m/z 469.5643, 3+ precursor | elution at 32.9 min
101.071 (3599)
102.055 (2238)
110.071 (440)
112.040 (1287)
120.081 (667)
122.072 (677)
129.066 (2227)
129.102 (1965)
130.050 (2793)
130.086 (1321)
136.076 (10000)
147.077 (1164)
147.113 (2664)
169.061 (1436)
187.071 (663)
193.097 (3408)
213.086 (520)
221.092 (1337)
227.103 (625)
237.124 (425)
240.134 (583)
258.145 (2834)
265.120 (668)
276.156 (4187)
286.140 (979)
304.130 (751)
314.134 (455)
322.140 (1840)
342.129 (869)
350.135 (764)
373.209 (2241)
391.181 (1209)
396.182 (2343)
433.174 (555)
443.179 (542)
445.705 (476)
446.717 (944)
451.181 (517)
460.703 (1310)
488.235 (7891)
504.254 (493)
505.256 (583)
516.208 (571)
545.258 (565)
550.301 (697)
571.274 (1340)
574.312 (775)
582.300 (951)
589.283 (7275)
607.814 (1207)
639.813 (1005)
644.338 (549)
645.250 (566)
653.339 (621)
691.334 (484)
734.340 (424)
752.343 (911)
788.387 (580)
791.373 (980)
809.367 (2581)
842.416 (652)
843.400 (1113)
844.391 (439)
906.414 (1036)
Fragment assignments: y1 +K = 147.113; y2 +E = 276.156; y3 +P = 373.209; y8^2 = 504.254; y10^2 +GV = 582.300; y11^2 +D = 639.813; b2 +GA = 129.066; y1-H2O = 129.102; y1-NH3 = 130.086; y2-H2O = 258.145; y10-CH4SO^2 = 550.301; y11-CH4SO^2 = 607.814; a2 = 101.071; immonium E = 102.055
Candidate peptides:
  GADGVMRTM(ox)VPEK (0.55)
  GADGVM(ox)RTMVPEK (0.45)
Protein match: Clathrin coat assembly protein AP180 (Snap91, Q61548)

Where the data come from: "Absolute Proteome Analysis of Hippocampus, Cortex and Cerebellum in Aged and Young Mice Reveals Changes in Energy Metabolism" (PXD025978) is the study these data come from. The material is from Mus musculus. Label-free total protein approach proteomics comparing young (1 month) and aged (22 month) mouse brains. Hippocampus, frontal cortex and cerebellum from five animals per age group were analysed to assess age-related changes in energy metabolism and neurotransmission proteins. The protease used was trypsin. Fragment spectra were generated by HCD and measured on Q Exactive HF.